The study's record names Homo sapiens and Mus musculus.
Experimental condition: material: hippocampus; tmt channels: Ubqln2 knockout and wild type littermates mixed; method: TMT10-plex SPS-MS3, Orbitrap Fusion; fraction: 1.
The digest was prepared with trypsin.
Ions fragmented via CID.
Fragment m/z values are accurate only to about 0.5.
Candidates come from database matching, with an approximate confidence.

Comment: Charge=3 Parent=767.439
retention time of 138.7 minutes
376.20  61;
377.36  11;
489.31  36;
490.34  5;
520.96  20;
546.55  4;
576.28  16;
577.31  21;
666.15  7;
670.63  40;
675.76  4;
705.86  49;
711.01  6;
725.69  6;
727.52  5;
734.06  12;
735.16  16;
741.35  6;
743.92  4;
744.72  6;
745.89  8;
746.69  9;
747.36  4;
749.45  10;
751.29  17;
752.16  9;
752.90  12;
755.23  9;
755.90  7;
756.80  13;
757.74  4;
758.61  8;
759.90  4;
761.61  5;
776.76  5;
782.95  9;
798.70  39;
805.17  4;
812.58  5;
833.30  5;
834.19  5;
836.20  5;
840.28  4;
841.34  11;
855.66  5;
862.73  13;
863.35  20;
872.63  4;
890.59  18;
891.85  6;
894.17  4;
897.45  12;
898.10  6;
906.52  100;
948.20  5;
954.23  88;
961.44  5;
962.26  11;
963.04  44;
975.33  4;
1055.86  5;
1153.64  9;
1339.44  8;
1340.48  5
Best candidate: (+229.16)-EQAVAIQALWAGGAESLK(+229.16) (confidence 99%)
PTMs: a TMT 6/10/11-plex tag on the N-terminus and a TMT 6/10/11-plex tag on K18
Chemical formula: C98[13C]8H172N24[15N]2O30
Measured neutral mass: 2299.295 Da
Residues the ladder does not order: E1-I6, Q7-A8, G13-A14
Peak assignments: 376.20 = y1 +K(+229.16); 489.31 = y2 +L; 576.28 = y3 +S; 833.30 = y6 +GAE; 890.59 = y7 +G; 961.44 = y8 +A; 841.34 = b6; 520.96 = b8 2+ +QA; 1153.64 = b9 +L; 577.31 = b9 2+; 670.63 = b10 2+ +W; 705.86 = b11 2+ +A; 798.70 = b14 2+ +GGA; 906.52 = b16 2+ +ES; 963.04 = b17 2+ +L; 897.45 = b16-H2O 2+; 954.23 = b17-H2O 2+; 761.61 = p-H2O 3+; 377.36 = y1 M+1; 490.34 = y2 M+1